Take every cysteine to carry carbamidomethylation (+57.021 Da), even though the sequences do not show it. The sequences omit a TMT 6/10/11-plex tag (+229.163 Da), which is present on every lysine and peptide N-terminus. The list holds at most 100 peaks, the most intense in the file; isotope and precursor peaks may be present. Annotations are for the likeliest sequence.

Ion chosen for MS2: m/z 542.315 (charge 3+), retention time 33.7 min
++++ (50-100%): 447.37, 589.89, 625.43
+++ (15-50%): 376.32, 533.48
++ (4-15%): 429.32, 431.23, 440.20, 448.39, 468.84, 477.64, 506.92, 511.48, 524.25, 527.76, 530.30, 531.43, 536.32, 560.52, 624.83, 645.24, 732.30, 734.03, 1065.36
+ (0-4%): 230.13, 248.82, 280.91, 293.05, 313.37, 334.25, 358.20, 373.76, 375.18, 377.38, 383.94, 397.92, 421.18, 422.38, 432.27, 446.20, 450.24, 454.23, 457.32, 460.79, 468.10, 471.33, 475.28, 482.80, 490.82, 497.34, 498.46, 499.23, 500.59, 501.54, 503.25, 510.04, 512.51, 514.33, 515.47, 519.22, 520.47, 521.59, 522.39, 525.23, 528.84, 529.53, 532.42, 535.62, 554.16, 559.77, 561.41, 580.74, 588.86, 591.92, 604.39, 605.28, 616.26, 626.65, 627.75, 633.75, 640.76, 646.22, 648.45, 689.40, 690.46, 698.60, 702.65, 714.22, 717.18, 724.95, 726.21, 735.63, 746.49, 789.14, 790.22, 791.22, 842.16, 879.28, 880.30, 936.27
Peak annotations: 376.32 [y1 +K] | 560.52 [y3 +LA] | 689.40 [y4 +E] | 746.49 [y5 +G] | 645.24 [b5] | 732.30 [b6 +S] | 440.20 [b7++ +F] | 468.84 [b8++ +G] | 533.48 [b9++ +E] | 589.89 [b10++ +L] | 625.43 [b11++ +A] | 429.32 [y2-H2O] | 447.37 [y2 or y6++] | 377.38 [y1 iso1] | 561.41 [y3 iso1] | 646.22 [b5 iso1] | 690.46 [y4 iso1]
Suggested sequence: GSATVSFGELAK (99%)
Elemental formula: C67[13C]8H123N15[15N]2O22; Monoisotopic mass: 1623.9238 Da; Intensity explained: 66%; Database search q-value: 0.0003; Species: Mus musculus; Neutral mass: 1623.923 Da; Residues whose order the peaks leave open: G1-V5

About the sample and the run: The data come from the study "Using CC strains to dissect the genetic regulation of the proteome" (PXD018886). Species of origin: Mus musculus. The sample: material: liver; strain: Collaborative Cross inbred strains (mixed); mixed: 10 Collaborative Cross mice of both sexes plus pooled reference channel. Peptides were generated by digestion with trypsin. The spectra come from Orbitrap Fusion Lumos, and fragmentation was by CID. Fragments were measured at unit resolution, so match them within 0.5 m/z.